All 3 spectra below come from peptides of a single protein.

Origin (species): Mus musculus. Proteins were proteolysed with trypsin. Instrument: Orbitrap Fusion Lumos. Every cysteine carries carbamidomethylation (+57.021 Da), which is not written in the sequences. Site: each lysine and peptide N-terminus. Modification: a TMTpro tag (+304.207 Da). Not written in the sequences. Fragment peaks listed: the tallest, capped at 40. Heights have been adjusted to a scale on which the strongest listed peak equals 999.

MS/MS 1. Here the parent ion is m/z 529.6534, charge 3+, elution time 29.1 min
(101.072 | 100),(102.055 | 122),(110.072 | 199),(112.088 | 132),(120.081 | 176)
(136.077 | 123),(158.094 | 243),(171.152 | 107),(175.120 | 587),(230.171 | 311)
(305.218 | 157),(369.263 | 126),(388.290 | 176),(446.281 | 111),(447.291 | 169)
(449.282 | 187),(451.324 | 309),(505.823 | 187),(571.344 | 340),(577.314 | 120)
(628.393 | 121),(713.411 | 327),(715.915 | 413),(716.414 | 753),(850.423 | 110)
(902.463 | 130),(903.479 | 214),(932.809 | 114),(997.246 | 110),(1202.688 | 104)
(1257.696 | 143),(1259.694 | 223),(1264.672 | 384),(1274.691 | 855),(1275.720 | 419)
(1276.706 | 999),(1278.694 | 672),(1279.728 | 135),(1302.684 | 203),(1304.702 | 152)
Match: KCIMLASR [firm]
Ion assignments: 175.12 y1; 446.28 y4; 577.31 y5; 850.42 y7; 369.26 b1(2+); 449.28 b2(2+); 505.82 b3(2+); 571.34 b4(2+); 158.09 y1-NH3; 112.09 Imm-R-NH3; 305.22 tag ion

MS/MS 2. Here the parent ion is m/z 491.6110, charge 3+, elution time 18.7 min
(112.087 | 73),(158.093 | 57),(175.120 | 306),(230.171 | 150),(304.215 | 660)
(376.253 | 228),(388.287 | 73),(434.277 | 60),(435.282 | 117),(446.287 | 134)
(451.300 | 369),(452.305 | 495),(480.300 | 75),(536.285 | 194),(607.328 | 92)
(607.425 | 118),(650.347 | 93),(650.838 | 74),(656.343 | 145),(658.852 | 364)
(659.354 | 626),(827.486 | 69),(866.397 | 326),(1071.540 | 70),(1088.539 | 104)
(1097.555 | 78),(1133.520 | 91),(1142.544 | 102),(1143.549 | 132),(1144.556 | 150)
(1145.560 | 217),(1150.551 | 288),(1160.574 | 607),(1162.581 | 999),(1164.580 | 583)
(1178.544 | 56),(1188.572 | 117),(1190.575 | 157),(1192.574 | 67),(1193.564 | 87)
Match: ACASGDKR [firm]
Ion assignments: 175.12 y1; 607.43 y2; 304.22 y2(2+); 376.25 b1; 536.29 b2; 607.33 b3; 866.40 b6; 158.09 y1-NH3; 112.09 Imm-R-NH3

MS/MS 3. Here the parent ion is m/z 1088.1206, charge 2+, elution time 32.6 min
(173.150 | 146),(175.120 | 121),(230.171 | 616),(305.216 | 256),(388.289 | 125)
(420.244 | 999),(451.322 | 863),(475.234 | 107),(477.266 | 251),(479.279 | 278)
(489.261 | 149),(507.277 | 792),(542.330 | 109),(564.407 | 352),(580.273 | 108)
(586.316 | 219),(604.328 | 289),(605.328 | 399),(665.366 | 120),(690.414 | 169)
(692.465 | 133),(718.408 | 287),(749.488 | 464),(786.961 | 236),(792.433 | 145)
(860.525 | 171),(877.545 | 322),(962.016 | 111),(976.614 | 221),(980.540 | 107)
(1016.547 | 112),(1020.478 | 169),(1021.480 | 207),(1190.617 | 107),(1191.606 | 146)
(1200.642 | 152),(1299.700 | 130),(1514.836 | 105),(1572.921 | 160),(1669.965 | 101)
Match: DSPPPSSNIVQGQIK [firm]
Ion assignments: 451.32 y1; 564.41 y2; 692.47 y3; 749.49 y4; 877.55 y5; 976.61 y6; 420.24 b1; 507.28 b2; 604.33 b3; 860.53 y5-NH3; 489.26 b2-H2O; 586.32 b3-H2O; 479.28 a2; 580.27 int(PPPSSN); 305.22 tag ion

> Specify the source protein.
WD repeat-containing protein 7 (Wdr7, Q920I9).

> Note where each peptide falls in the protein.
ACASGDKR (73-80), KCIMLASR (551-558), DSPPPSSNIVQGQIK (934-948).

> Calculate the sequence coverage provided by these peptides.
Of 1489 residues, they cover 31 (2%).